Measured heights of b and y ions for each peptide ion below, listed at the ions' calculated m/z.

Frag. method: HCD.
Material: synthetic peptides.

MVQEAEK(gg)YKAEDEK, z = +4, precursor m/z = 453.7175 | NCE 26
147.113,16 y1;
231.116,42 b2;
276.155,88 y2;
296.135,3 y5²⁺;
359.175,18 b3;
360.182,12 y6²⁺;
375.524,5 y8³⁺;
391.182,8 y3;
418.538,3 y9³⁺;
441.714,62 y7²⁺;
442.217,38 y10³⁺;
485.232,2 y11³⁺;
488.217,34 b4;
512.905,5 b12³⁺;
520.225,10 y4;
527.918,41 y12³⁺;
559.254,12 b5;
560.941,65 y13³⁺;
562.783,67 y8²⁺;
591.262,26 y5;
627.304,69 y9²⁺;
662.823,55 y10²⁺;
688.297,4 b6;
719.357,12 y6;
727.344,100 y11²⁺;
791.373,21 y12²⁺;
882.420,6 y7

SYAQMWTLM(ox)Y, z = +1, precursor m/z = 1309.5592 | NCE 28
251.103,23 b2;
322.140,18 b3;
329.117,86 y2;
442.201,43 y3;
450.198,67 b4;
543.248,27 y4;
581.239,100 b5;
729.328,92 y5;
767.318,61 b6;
860.368,30 y6;
868.366,67 b7;
981.450,54 b8;
988.427,9 y7;
1128.485,27 b9

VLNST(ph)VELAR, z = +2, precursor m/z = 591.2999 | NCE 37
175.119,67 y1;
213.160,58 b2;
246.156,27 y2;
327.203,19 b3;
359.240,30 y3;
488.283,100 y4;
587.351,76 y5;
969.440,15 y8

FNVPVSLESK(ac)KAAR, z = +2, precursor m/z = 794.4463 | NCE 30
175.119,3 y1;
246.156,2 y2;
262.119,62 b2;
317.193,3 y3;
361.187,9 b3;
445.288,2 y4;
458.240,2 b4;
516.296,9 y9²⁺;
565.830,3 y10²⁺;
614.356,100 y11²⁺;
615.394,2 y5;
663.891,17 y12²⁺;
702.426,8 y6;
720.912,1 y13²⁺;
831.468,10 y7;
944.552,7 y8;
1031.584,21 y9;
1130.653,8 y10;
1227.706,73 y11;
1326.774,2 y12

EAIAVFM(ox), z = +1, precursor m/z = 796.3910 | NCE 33
166.053,46 y1;
201.087,28 b2;
313.122,100 y2;
314.171,48 b3;
385.208,55 b4;
412.190,14 y3;
483.227,16 y4

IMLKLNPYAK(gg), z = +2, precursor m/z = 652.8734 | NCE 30
245.132,42 b2;
261.156,100 y1;
332.193,88 y2;
358.216,7 b3;
405.749,4 b7²⁺;
486.311,11 b4;
487.281,2 b8²⁺;
495.256,11 y3;
530.811,6 y8²⁺;
592.309,75 y4;
599.395,20 b5;
706.352,12 y5;
713.438,48 b6;
810.491,5 b7;
819.436,8 y6;
947.531,30 y7;
973.554,25 b8;
1044.591,36 b9;
1060.615,57 y8;
1191.655,15 y9

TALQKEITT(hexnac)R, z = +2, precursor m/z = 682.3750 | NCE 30
173.092,65 b2;
175.119,10 y1;
286.176,39 b3;
414.235,24 b4;
475.761,7 y6²⁺;
479.246,5 y2;
539.791,9 y7²⁺;
542.330,5 b5;
580.294,24 y3;
596.333,22 y8²⁺;
631.851,9 y9²⁺;
671.372,16 b6;
693.378,35 y4;
784.456,10 b7;
822.420,98 y5;
885.504,3 b8;
950.515,100 y6;
1078.574,49 y7;
1191.658,12 y8

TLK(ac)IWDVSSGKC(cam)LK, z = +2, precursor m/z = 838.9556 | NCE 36
147.113,12 y1;
215.139,19 b2;
385.245,100 b3;
420.228,29 y3;
548.323,11 y4;
605.344,18 y5;
692.376,24 y6;
779.408,40 y7;
878.476,35 y8;
993.503,33 y9;
1179.583,59 y10;
1292.667,24 y11;
1462.772,10 y12

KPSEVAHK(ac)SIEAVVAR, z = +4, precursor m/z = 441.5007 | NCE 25
173.116,5 y3²⁺;
175.119,11 y1;
222.650,12 y4²⁺;
226.155,1 b2;
246.156,26 y2;
258.169,1 y5²⁺;
336.182,1 b9³⁺;
345.224,91 y3;
416.891,4 b11³⁺;
441.258,44 y12³⁺;
442.230,4 b4;
444.293,31 y4;
460.253,9 b8²⁺;
503.769,32 b9²⁺;
515.330,27 y5;
560.311,29 b10²⁺;
576.330,1 y10²⁺;
612.335,5 b6;
624.833,73 b11²⁺;
644.373,9 y6;
660.351,100 b12²⁺;
709.886,10 b13²⁺;
749.394,3 b7;
1006.532,1 b9